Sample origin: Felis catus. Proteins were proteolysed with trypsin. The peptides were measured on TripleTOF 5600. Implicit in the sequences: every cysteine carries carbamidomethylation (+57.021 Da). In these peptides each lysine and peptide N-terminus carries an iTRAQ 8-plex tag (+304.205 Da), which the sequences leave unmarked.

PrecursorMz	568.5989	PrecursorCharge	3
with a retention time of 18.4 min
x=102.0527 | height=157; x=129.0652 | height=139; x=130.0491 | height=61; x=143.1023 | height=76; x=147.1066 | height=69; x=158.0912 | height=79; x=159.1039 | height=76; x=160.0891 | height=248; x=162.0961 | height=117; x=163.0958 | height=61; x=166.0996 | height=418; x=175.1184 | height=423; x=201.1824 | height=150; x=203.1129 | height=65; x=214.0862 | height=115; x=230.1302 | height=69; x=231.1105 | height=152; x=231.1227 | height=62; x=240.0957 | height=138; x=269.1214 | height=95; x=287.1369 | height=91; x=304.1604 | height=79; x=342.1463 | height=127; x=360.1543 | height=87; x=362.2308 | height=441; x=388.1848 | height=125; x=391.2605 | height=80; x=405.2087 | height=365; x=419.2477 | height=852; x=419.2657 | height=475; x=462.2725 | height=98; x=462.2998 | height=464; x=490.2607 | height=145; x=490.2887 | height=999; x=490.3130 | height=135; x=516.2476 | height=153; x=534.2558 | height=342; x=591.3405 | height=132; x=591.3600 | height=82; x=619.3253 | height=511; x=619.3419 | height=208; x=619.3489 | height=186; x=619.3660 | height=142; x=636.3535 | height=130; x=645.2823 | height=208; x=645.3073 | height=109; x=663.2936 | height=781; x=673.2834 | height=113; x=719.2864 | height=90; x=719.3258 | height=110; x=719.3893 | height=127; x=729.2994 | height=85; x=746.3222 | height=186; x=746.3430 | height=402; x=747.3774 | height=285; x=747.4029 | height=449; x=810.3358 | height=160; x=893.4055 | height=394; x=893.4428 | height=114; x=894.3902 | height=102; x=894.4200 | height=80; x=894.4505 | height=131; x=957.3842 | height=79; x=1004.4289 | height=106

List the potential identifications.
GGAEQFM(+15.99)EETER
Match probability: 0.99
Other possibilities: none found

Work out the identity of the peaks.
175.1184: y1, 304.1604: y2, 405.2087: y3, 534.2558: y4, 663.2936: y5, 810.3358: y6, 957.3842: y7, 362.2308: b1, 419.2477: b2, 490.2887: b3, 619.3419: b4, 747.4029: b5, 894.4505: b6, 158.0912: y1-NH3, 287.1369: y2-NH3, 388.1848: y3-NH3, 516.2476: y4-H2O, 645.2823: y5-H2O, 391.2605: a2, 462.2998: a3, 591.3405: a4, 129.0652: GA internal

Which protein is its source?
T-complex protein 1 subunit eta (CCT7, A0ABI7X8I1), residues 376 to 387.

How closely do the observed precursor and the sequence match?
Theoretical m/z = 568.5998, thus error = -1.6 ppm.

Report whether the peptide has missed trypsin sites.
No, none.

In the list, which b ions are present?
b1, b2, b3, b4, b5 and b6.